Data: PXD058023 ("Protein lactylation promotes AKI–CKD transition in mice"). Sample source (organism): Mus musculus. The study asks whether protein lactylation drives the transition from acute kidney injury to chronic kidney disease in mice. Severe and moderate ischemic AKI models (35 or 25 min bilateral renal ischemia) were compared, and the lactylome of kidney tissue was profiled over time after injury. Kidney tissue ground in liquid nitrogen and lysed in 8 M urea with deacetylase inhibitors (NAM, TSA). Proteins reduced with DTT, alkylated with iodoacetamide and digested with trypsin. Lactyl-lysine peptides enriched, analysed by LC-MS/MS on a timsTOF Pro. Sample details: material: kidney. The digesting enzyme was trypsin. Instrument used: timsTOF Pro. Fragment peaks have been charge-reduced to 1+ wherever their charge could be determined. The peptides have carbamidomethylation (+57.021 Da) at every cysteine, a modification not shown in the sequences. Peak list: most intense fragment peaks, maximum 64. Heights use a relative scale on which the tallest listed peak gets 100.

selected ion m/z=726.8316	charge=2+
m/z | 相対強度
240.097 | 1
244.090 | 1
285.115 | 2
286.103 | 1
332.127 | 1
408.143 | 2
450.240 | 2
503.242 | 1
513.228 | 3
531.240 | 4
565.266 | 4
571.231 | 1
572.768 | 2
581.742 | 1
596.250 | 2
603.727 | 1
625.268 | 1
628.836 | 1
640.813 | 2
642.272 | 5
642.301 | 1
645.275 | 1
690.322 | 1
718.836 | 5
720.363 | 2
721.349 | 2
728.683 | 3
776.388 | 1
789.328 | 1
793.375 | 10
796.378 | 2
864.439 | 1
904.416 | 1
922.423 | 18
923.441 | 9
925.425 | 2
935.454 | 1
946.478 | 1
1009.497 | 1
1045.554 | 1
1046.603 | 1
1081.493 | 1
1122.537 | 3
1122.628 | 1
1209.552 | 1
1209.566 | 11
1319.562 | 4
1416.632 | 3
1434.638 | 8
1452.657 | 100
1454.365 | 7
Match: GDASK[Lactyl]EDIDTAMK
ID confidence: strong, 90%
Elemental formula: C58H97N15O26S | Theoretical neutral mass: 1451.6450 Da | Source protein: Hydroxyacyl-coenzyme A dehydrogenase, mitochondrial (Hadh, Q61425) | Organism: Mus musculus | Residues whose order the peaks leave open: G1-D2, D7-I8, T10-K13
Ion assignments: 244.09 is b(3); 450.24 is y(4); 513.23 is b(5)-H2O; 531.24 is b(5); 565.27 is y(5); 640.81 is y(11)^2; 642.27 is b(6)-H2O; 645.28 is b(12)-NH3^2; 793.38 is y(7); 904.42 is y(8)-H2O; 922.42 is y(8); 1122.54 is y(9); 1209.57 is y(10); 1452.66 is precursor